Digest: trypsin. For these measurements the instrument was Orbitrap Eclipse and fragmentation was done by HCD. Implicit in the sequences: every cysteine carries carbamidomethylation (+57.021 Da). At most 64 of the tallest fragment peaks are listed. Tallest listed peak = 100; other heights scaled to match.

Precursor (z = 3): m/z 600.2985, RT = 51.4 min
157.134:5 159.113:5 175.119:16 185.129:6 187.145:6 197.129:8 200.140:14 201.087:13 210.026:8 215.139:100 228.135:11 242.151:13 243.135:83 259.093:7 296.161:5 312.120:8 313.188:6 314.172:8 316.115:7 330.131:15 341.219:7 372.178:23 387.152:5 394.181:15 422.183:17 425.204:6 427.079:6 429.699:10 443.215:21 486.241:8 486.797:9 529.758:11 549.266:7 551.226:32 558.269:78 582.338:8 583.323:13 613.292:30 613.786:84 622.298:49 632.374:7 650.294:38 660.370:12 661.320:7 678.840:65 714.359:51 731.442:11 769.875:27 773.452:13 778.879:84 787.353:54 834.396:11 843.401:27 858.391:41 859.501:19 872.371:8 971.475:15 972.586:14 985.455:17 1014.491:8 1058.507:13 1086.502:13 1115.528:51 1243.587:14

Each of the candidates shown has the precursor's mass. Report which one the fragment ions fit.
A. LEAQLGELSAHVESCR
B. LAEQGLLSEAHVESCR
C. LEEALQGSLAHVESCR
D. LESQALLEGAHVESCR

Answer: C
In terms of matched b and y ions, the counts are 14 for A, 11 for B, 23 for C and 11 for D.

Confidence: almost certain
Peak labels:
- y1, 175.119
- y3, 422.183
- y4, 551.226
- y5, 650.294
- y6, 787.353
- y6(2+), 394.181
- y7, 858.391
- y7(2+), 429.699
- y8, 971.475
- y8(2+), 486.241
- y9, 1058.507
- y9(2+), 529.758
- y10, 1115.528
- y10(2+), 558.269
- y11, 1243.587
- y11(2+), 622.298
- y12(2+), 678.840
- y13(2+), 714.359
- y14(2+), 778.879
- y15(2+), 843.401
- b2, 243.135
- b3, 372.178
- b4, 443.215
- y10-H2O(2+), 549.266
- y11-H2O(2+), 613.292
- y11-NH3(2+), 613.786
- y14-H2O(2+), 769.875
- y15-H2O(2+), 834.396
- b4-H2O, 425.204
- a2, 215.139
- internal AL-CO, 157.134
- internal AL, 185.129
- internal EA, 201.087
- internal LQ, 242.151
- internal EE, 259.093
- internal EAL-H2O, 296.161
- internal EEA-H2O, 312.120
- internal ALQ, 313.188
- internal EAL, 314.172
- internal EEA, 330.131